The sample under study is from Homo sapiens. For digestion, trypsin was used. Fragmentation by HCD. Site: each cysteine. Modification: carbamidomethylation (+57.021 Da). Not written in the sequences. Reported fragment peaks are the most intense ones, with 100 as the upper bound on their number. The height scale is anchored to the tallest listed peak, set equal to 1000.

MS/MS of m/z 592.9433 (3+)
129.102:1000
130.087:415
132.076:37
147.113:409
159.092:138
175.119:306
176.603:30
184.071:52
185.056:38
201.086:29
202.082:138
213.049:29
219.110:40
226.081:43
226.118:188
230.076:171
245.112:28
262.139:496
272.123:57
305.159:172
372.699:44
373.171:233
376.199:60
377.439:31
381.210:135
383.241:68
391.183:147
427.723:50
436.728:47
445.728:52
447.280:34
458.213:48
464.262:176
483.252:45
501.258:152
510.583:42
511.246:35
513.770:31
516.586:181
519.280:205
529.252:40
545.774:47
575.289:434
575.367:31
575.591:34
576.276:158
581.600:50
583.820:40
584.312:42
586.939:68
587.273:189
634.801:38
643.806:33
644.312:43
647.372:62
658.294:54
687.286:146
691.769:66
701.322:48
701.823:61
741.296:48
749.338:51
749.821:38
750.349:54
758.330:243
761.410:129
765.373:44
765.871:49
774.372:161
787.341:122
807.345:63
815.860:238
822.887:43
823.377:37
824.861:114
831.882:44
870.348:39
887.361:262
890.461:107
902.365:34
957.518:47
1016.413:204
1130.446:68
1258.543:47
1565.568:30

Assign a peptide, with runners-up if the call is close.
NDWRDAEENKKEDK
Confidence: near certain, 99%

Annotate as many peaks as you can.
129.102 = y1-H2O | 130.087 = y1-NH3 | 147.113 = y1 | 159.092 = immonium W | 201.086 = internal-AE | 202.082 = a2 | 213.049 = b2-NH3 | 230.076 = b2 | 245.112 = y2-NH3 | 262.139 = y2 | 372.699 = y6-NH3++ | 373.171 = y3-H2O | 381.210 = y6++ | 391.183 = y3 | 436.728 = y7-H2O++ | 445.728 = y7++ | 458.213 = internal-DWR | 501.258 = y4-H2O | 516.586 = y12+++ | 519.280 = y4 | 529.252 = internal-WRDA | 545.774 = y9++ | 586.939 = parent-H2O+++ | 587.273 = parent-NH3+++ | 647.372 = y5 | 687.286 = b5 | 741.296 = b6-NH3 | 749.338 = b12-H2O++ | 749.821 = b12-NH3++ | 758.330 = b6 | 761.410 = y6 | 765.373 = y12-H2O++ | 765.871 = y12-NH3++ | 774.372 = y12++ | 807.345 = b13-NH3++ | 815.860 = b13++ | 822.887 = y13-H2O++ | 823.377 = y13-NH3++ | 831.882 = y13++ | 870.348 = b7-NH3 | 887.361 = b7 | 890.461 = y7 | 1016.413 = b8 | 1130.446 = b9 | 1258.543 = b10